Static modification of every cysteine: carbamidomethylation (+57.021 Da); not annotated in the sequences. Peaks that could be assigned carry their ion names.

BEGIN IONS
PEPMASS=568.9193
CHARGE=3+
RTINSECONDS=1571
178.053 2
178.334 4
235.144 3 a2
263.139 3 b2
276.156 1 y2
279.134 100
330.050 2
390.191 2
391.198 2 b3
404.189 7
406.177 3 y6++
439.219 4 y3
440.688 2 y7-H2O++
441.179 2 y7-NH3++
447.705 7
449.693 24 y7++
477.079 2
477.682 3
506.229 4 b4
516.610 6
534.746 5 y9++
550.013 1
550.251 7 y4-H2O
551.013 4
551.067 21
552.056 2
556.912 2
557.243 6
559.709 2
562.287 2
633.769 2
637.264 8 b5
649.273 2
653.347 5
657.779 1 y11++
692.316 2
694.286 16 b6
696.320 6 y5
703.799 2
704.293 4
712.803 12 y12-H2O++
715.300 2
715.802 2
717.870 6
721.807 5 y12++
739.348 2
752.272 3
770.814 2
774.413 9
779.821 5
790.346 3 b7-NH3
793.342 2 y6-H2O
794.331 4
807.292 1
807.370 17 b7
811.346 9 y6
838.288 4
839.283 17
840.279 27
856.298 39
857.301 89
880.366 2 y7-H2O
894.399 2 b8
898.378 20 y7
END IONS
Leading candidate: VYQDMGLSDQEYEK (99%)
Modifications: none
Calculated mass: 1703.7349 Da
Precursor error: +0.7 ppm
Intensity explained: 29%
Protein match: Phosphoribosylformylglycinamidine synthase subunit PurL (purL, P65900)
Protein positions: 17-30
Neutral mass: 1703.736 Da

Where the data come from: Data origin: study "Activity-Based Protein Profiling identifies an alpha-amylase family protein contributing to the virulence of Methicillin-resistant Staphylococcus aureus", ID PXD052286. Biological source: Staphylococcus aureus. Recorded for this sample: strain: USA300 JE2; material: cells; medium: tryptic soy agar with 100 mM MgCl2; time: 24 h growth; extract: streptavidin enrichment of probe-labelled proteins. The proteins had been digested by trypsin. MS instrument: LTQ Orbitrap | fragmentation: CID.